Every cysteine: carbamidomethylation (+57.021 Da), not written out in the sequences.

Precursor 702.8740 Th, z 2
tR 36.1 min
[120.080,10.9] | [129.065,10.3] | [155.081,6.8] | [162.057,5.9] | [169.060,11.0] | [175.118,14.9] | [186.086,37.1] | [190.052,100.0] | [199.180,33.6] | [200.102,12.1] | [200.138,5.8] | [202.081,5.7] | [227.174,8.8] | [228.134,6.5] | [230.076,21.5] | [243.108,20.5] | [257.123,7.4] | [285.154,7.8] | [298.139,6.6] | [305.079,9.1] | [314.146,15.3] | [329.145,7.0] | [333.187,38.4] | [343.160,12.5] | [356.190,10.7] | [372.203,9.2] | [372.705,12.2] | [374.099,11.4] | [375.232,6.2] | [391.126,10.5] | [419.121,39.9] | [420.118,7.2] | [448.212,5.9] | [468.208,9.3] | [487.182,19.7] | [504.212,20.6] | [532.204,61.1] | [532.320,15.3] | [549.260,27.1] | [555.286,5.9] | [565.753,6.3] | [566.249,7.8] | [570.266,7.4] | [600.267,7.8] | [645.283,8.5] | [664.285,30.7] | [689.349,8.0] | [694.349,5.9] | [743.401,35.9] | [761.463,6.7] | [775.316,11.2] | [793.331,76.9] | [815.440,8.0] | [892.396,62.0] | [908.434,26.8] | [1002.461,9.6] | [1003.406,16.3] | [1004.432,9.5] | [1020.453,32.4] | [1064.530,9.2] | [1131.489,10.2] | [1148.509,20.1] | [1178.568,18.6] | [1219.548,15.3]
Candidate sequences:
#1 IINGVTDTMVVDK, good, 90%
Modified residues: none; Molecular formula: C60H105N15O21S; Calculated monoisotopic mass: 1403.7330 Da; Precursor mass error: +0.3 ppm; Explained intensity: 9%; Backbone bonds with an ion: 3 of 12; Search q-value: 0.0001; From protein: Transcription termination factor 2 (CELE_T23H2.3, P91494); Protein positions: 280-292; Order not shown by the fragments: G4-V5, T6-K13
Fragment annotation: 199.180 -> a2 | 227.174 -> b2 | 694.349 -> precursor-NH3(2+) | 908.434 -> y8 | 1064.530 -> y10 | 1178.568 -> y11

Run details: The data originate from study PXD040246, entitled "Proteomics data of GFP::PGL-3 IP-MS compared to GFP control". Sample source (organism): Caenorhabditis elegans. Conditions of this sample: material: embryos; treatment: heat stress (26 °C); extract: GFP-Trap immunoprecipitation. The proteins had been digested by trypsin. MS2 spectra: HCD, acquired on Orbitrap Exploris 480.